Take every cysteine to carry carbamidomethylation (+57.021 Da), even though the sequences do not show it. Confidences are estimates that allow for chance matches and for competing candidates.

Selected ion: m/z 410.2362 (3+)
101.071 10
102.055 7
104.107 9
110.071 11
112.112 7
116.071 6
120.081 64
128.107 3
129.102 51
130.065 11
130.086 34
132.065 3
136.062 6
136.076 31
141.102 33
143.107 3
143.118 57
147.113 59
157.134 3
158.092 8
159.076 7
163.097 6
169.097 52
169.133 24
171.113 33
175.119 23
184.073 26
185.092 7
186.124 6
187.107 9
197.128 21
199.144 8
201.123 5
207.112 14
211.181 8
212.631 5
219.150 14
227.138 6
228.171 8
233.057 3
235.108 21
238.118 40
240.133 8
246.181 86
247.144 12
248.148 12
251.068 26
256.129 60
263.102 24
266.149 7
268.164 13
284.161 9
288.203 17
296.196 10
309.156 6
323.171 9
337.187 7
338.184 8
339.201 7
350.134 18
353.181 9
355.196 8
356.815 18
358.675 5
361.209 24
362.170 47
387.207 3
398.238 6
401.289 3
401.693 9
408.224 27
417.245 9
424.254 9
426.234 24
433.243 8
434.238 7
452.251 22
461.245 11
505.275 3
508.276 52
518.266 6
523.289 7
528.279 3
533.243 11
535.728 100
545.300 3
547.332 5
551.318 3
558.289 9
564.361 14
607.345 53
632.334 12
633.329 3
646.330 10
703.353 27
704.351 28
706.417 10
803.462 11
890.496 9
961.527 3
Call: VAPASPVVFDVK, probability 99%
Modified residues: none; Chemical formula: C58H93N13O16; Calculated mass: 1227.6863 Da; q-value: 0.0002; Measured neutral mass: 1227.687 Da; Order not shown by the fragments: V1-A2
Explained peaks:
m/z 147.113: y1
m/z 246.181: y2
m/z 361.209: y3
m/z 508.276: y4
m/z 607.345: y5
m/z 706.417: y6
m/z 803.462: y7
m/z 890.496: y8
m/z 961.527: y9
m/z 171.113: b2
m/z 268.164: b3
m/z 339.201: b4
m/z 426.234: b5
m/z 523.289: b6
m/z 129.102: y1-H2O
m/z 130.086: y1-NH3
m/z 228.171: y2-H2O
m/z 408.224: b5-H2O
m/z 505.275: b6-H2O
m/z 143.118: a2
m/z 398.238: a5
m/z 238.118: int PAS-H2O
m/z 240.133: int APA
m/z 256.129: int PAS
m/z 266.149: int SPV-H2O
m/z 284.161: int SPV
m/z 296.196: int PVV
m/z 353.181: int PASP
m/z 355.196: int ASPV
m/z 362.170: int VFD
m/z 452.251: int PASPV
m/z 551.318: int PASPVV
m/z 558.289: int PVVFD
m/z 120.081: imm. F

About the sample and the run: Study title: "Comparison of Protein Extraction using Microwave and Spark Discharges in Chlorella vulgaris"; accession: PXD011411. The sample is from Chlorella vulgaris. Sample details: material: whole cells; treatment: spark discharge; extract: pellet; time: directly processed. Proteolytic enzyme: trypsin. Spectra from Q Exactive, fragmentation method HCD.